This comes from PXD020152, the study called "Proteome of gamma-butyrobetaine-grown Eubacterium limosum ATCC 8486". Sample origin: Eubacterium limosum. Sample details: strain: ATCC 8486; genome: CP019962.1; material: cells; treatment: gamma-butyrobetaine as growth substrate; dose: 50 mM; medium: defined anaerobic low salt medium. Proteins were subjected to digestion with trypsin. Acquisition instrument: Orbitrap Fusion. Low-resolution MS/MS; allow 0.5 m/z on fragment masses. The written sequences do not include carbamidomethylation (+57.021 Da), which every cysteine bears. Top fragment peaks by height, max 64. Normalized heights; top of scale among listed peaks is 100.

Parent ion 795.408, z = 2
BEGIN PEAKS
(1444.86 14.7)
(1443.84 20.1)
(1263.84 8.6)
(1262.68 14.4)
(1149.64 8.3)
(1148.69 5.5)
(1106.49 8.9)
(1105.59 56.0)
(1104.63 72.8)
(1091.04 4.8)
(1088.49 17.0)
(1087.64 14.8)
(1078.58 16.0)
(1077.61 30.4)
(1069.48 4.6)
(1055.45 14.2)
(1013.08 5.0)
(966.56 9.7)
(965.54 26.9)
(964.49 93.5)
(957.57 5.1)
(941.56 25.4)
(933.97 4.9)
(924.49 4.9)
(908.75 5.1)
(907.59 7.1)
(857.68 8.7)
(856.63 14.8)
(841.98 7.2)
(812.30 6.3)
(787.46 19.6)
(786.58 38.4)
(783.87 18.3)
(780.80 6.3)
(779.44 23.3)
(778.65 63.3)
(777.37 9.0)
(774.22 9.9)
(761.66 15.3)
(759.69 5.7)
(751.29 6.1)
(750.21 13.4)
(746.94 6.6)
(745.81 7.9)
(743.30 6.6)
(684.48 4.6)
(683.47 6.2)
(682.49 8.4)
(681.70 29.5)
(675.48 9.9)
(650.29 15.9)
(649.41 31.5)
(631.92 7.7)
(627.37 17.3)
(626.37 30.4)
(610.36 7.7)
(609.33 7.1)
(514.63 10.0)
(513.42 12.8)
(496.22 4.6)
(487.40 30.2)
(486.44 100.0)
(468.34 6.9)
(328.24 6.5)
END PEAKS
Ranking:
- DIVNALGEEYPEIK [99%]
PTMs: none; Theoretical neutral mass: 1588.7985 Da; Intensity explained: 71%; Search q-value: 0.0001; Protein: aspartate kinase (B2M23_10335, A0AAC9QUH3); Location: 78-91; Protein's organism: Eubacterium limosum; Order not shown by the fragments: D1-I2, P11-I13
Peak annotations: 328.24 [b3], 468.34 [y4-H2O], 486.44 [y4], 487.40 [y4 13C], 496.22 [b5-NH3], 513.42 [b5], 609.33 [b6-NH3], 626.37 [b6], 631.92 [y11 2+], 649.41 [y5], 650.29 [y5 13C], 681.70 [y12 2+], 683.47 [b7], 778.65 [y6], 786.58 [precursor-H2O 2+], 907.59 [y7], 908.75 [y7 13C], 924.49 [b9-NH3], 941.56 [b9], 964.49 [y8], 965.54 [y8 13C], 1077.61 [y9], 1078.58 [y9 13C], 1087.64 [b10-NH3], 1104.63 [b10], 1105.59 [b10 13C], 1148.69 [y10], 1262.68 [y11], 1263.84 [y11 13C], 1443.84 [b13], 1444.86 [b13 13C]